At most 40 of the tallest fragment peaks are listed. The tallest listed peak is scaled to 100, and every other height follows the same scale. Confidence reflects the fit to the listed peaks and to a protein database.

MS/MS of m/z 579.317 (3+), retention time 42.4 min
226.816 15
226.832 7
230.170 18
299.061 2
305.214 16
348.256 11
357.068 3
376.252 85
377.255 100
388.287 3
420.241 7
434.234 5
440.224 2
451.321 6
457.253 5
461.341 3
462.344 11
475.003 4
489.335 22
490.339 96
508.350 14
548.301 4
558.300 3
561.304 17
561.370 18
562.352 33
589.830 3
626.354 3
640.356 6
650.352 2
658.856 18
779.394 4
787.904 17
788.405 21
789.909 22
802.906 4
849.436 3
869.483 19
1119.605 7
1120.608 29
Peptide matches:
1) (+304.21)-DQYRPTLTPQGR [90%]
Elemental formula: C69[13C]7H123N21[15N]2O23 | Calculated mass: 1734.9338 Da | Intensity explained: 14% | Bonds covered: 5 of 11 | Protein: Transcriptional regulator, LysR family (Bd3229, Q6MID3) | Protein positions: 16-27 | Measured neutral mass: 1734.929 Da | Order not shown by the fragments: Y3-R4, P5-L7, P9-R12
Ions assigned: 305.214 (whole tag); 420.241 (b1); 434.234 (b4 2+); 440.224 (y4-NH3); 457.253 (y4); 548.301 (b2); 558.300 (y5); 589.830 (b7 2+); 640.356 (b8 2+); 650.352 (y11-NH3 2+); 658.856 (y11 2+); 869.483 (y8)

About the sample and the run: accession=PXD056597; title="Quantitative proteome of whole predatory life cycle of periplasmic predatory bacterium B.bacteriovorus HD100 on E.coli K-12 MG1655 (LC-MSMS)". Sample: Bdellovibrio bacteriovorus HD100. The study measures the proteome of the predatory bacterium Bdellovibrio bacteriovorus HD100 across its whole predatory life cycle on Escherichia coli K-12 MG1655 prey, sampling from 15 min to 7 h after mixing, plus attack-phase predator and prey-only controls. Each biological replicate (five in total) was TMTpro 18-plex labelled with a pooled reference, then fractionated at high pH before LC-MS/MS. Sample details: strain: HD100 and K-12 MG1655; material: cell pellet; genotype: wild type; medium: Ca/HEPES buffer. The sample was digested using trypsin. The spectra were recorded on Orbitrap Fusion Lumos.